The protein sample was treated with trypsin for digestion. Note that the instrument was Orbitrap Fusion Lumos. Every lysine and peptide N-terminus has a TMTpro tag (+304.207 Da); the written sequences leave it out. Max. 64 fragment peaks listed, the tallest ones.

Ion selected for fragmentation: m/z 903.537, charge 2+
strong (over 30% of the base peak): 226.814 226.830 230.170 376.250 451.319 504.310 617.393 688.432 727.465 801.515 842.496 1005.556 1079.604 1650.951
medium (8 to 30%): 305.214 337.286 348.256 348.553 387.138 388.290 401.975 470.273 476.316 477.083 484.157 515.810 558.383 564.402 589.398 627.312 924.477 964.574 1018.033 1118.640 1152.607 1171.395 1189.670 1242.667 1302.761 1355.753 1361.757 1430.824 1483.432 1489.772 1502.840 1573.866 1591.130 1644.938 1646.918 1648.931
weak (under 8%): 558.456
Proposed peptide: AQLAIYDYIK
Assignment confidence: 0.99
Modified residues: only the fixed ones; Theoretical neutral mass: 1805.0584 Da; Cleavages seen: 9 of 9; Precursor neutral mass: 1805.059 Da
Peak assignments: y1 at 451.319; y2 at 564.402; y3 at 727.465; y4 at 842.496; y5 at 1005.556; y6 at 1118.640; y7 at 1189.670; y8 at 1302.761; y9 at 1430.824; b1 at 376.250; b2 at 504.310; b3 at 617.393; b4 at 688.432; b5 at 801.515; b6 at 964.574; b7 at 1079.604; b8 at 1242.667; b9 at 1355.753; a1 at 348.256; a2 at 476.316; a3 at 589.398; whole tag at 305.214